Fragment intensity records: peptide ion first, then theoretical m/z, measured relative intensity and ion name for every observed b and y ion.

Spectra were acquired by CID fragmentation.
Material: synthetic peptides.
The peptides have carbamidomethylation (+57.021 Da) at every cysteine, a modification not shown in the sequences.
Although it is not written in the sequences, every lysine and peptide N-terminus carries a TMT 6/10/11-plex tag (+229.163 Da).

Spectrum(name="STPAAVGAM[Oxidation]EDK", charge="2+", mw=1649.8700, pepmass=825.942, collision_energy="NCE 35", data=[(376.276, 100, "y1"), (418.250, 40, "b2"), (491.303, 20, "y2"), (657.377, 40, "b5"), (756.445, 60, "b6"), (895.439, 60, "y6"), (994.508, 20, "y7"), (1233.635, 80, "y10"), (1275.609, 80, "b11")])

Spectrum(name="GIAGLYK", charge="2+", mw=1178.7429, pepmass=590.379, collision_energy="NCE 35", data=[(287.192, 36, "b1"), (376.276, 37, "y1"), (400.276, 56, "b2"), (471.313, 42, "b3"), (528.334, 28, "b4"), (539.339, 50, "y2"), (641.418, 42, "b5"), (652.423, 15, "y3"), (709.445, 66, "y4"), (780.482, 100, "y5"), (804.482, 27, "b6"), (893.566, 16, "y6")])

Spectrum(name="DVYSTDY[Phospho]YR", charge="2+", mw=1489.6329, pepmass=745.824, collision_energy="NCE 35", data=[(338.182, 2, "y2"), (345.197, 33, "b1"), (444.266, 21, "b2"), (573.729, 2, "y8^2"), (581.212, 64, "y3"), (607.329, 29, "b3"), (694.361, 9, "b4"), (696.239, 100, "y4"), (795.409, 4, "b5"), (797.287, 8, "y5"), (884.319, 21, "y6"), (910.436, 73, "b6"), (1047.382, 27, "y7"), (1146.450, 21, "y8"), (1153.465, 9, "b7"), (1316.529, 11, "b8")])

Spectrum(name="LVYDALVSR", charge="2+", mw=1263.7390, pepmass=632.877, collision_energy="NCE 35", data=[(343.254, 17, "b1"), (361.219, 1, "y3"), (442.323, 15, "b2"), (474.303, 2, "y4"), (545.341, 100, "y5"), (605.386, 6, "b3"), (660.367, 4, "y6"), (720.413, 91, "b4"), (791.450, 15, "b5"), (823.431, 19, "y7"), (904.534, 22, "b6"), (922.499, 25, "y8"), (1003.603, 12, "b7"), (1090.635, 6, "b8")])